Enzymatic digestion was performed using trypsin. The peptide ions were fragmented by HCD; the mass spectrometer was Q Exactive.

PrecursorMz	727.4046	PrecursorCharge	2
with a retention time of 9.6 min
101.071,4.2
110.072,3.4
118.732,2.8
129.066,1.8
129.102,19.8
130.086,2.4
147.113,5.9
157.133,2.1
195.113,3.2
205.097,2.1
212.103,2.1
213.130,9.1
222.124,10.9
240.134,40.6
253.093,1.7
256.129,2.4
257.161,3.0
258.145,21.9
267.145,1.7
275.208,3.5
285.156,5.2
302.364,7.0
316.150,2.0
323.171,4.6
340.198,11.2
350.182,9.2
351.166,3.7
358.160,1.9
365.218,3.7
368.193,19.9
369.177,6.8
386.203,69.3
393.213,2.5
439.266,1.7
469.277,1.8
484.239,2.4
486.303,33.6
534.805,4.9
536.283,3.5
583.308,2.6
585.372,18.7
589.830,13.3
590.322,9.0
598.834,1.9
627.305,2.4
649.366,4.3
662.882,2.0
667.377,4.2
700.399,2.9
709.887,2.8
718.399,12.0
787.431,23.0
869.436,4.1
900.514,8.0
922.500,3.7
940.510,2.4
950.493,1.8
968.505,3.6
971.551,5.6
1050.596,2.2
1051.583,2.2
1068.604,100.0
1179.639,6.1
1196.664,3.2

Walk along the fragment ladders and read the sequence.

The neutral mass of the precursor (m/z 727.4046, 2+) is 1452.795 Da.

From a start of water plus a proton (19.018), the y ions read from the C-terminal end:
y1 147.113: +128.095 = K
y2 275.208: +128.095 = K
y4 486.303: +211.095 = possibly N + P
y5 585.372: +99.069 = V
y6 700.399: +115.027 = D
y7 787.431: +87.032 = S
y8 900.514: +113.083 = L/I
y9 971.551: +71.037 = A
y10 1068.604: +97.053 = P
y11 1196.664: +128.060 = Q
From the final y ion to the whole peptide (MH+): 257.14 = possibly E + K, or R + T

b ladder, starting at 1.007 for a proton, read from the N-terminus:
b2 258.145: +257.138 = possibly E + K, or R + T
b3 386.203: +128.058 = Q
b ion 667.377: +281.174 = a gap of unknown composition
b ion 869.436: +202.059 = possibly A + M, or D + S
b ion 968.505: +99.069 = V

What the steps support is <gap 257.138>QPALSDV<gap 211.095>KK; they leave the rest open. L stands for leucine or isoleucine, which have the same mass.

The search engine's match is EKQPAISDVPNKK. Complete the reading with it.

The gap of 257.138 is EK, calculated 257.138.
The gap of 211.095 is PN, calculated 211.096.
Calculated mass 1452.794 Da; observed 1452.795 Da.

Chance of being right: 0.99
Fragment annotation: 101.071 [immonium Q]; 129.102 [y1-H2O]; 130.086 [y1-NH3]; 147.113 [y1]; 212.103 [int(PN)]; 240.134 [b2-H2O]; 257.161 [int(KQ)]; 258.145 [b2]; 275.208 [y2]; 316.150 [int(ISD)]; 340.198 [int(PNK)]; 368.193 [b3-H2O]; 369.177 [b3-NH3]; 386.203 [b3]; 439.266 [int(VPNK)]; 469.277 [y4-NH3]; 484.239 [int(PAISD)]; 486.303 [y4]; 534.805 [y10²⁺]; 536.283 [b5-H2O]; 583.308 [int(PAISDV)]; 585.372 [y5]; 589.830 [y11-H2O²⁺]; 590.322 [y11-NH3²⁺]; 598.834 [y11²⁺]; 649.366 [b6-H2O]; 662.882 [y12²⁺]; 667.377 [b6]; 700.399 [y6]; 718.399 [parent-H2O²⁺]; 787.431 [y7]; 869.436 [b8]; 900.514 [y8]; 940.510 [a9]; 950.493 [b9-H2O]; 968.505 [b9]; 971.551 [y9]; 1050.596 [y10-H2O]; 1051.583 [y10-NH3]; 1068.604 [y10]; 1179.639 [y11-NH3]; 1196.664 [y11]